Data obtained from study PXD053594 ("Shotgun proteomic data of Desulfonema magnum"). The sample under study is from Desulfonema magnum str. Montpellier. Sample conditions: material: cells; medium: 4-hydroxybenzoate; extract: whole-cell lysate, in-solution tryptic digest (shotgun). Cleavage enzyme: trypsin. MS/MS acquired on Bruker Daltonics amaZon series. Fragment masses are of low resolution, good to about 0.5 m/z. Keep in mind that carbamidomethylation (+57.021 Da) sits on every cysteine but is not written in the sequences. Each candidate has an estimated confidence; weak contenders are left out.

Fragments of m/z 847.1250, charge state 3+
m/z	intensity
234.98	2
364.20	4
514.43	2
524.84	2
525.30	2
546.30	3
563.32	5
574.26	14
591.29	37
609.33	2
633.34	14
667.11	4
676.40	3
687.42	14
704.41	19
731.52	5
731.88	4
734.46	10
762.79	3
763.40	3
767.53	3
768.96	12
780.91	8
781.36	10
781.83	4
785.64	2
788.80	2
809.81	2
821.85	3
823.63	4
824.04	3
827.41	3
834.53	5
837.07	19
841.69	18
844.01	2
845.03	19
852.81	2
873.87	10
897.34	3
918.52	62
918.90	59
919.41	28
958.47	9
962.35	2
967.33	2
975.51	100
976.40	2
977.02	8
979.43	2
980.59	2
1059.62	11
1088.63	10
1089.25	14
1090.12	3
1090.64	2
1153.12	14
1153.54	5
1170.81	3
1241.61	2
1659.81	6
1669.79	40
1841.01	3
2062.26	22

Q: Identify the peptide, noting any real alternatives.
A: AYENIIFQVEDGIATITFNRPK [secure, 99%]

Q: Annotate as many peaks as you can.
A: {"364.20": "b3", "514.43": "y4", "563.32": "a5", "574.26": "b5-NH3", "591.29": "b5", "609.33": "y11++", "667.11": "y12++", "676.40": "a6", "687.42": "b6-NH3", "704.41": "b6", "731.52": "y13++", "781.36": "y14++", "824.04": "b15-H2O++", "834.53": "b7-NH3", "845.03": "y15++", "918.52": "y16++", "958.47": "y8-H2O", "975.51": "y17++", "979.43": "b8", "1088.63": "y19++", "1153.12": "y20++", "2062.26": "y18"}

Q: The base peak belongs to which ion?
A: At m/z 975.51 the ion is y17++, which denotes the last 17 residues (IFQVEDGIATITFNRPK), charge 2+.

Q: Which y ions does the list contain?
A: y4, y11, y12, y13, y14, y15, y16, y17, y18, y19 and y20.

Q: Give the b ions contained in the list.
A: b3, b5, b6 and b8.

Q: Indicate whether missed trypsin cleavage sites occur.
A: No.